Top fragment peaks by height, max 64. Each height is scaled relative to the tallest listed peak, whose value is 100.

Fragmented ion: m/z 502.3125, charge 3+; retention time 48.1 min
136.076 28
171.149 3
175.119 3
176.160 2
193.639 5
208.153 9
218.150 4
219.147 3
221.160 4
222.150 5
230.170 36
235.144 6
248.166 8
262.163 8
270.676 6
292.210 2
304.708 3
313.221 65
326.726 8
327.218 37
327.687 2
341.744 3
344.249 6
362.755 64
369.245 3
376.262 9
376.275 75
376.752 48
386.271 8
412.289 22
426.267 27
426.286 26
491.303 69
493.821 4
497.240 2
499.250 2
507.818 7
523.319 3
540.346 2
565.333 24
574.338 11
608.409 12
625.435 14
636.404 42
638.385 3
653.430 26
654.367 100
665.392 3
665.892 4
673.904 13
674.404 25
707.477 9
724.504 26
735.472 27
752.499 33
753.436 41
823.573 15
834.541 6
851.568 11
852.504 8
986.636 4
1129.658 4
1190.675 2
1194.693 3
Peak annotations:
- y1 +K[TMT6plex], 376.275
- y2 +D, 491.303
- y3 +Y, 654.367
- y3++, 327.687
- y4 +V, 753.436
- y5 +V, 852.504
- b1 +[TMT6plex]-R, 386.271
- b1++, 193.639
- b2++ +G, 222.150
- b3 +P, 540.346
- b3++, 270.676
- b4 +L, 653.430
- b4++, 327.218
- b5 +V, 752.499
- b5++, 376.752
- b6 +V, 851.568
- b6++, 426.286
- b7++ +Y, 507.818
- b8 +D, 1129.658
- b8++, 565.333
- b2-NH3, 426.267
- b3-NH3, 523.319
- b3-NH3++, 262.163
- b4-NH3, 636.404
- b5-NH3, 735.472
- b6-NH3, 834.541
- a4, 625.435
- a5, 724.504
- a6, 823.573
- immonium Y, 136.076
- tag ion, 230.170
Possible peptides:
1. [TMT6plex]-RGPLVVYDK[TMT6plex]	near certain, 99%
Modifications: a TMT 6/10/11-plex tag on the N-terminus and a TMT 6/10/11-plex tag on K9
Calculated monoisotopic mass: 1503.9179 Da
Precursor error: -1.5 ppm
Cleavages seen: 8 of 8
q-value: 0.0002
Neutral mass: 1503.916 Da

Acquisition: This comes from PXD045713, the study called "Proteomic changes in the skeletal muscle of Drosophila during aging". In terms of species, the sample is from Drosophila melanogaster. Recorded for this sample: run type: fraction series; strain: w1118; material: thorax (skeletal muscle), male; mixed conditions: age 1 week and 8 weeks; fraction: 1. Protease: trypsin. Peptides were fragmented with HCD and the spectra were recorded on Orbitrap Fusion.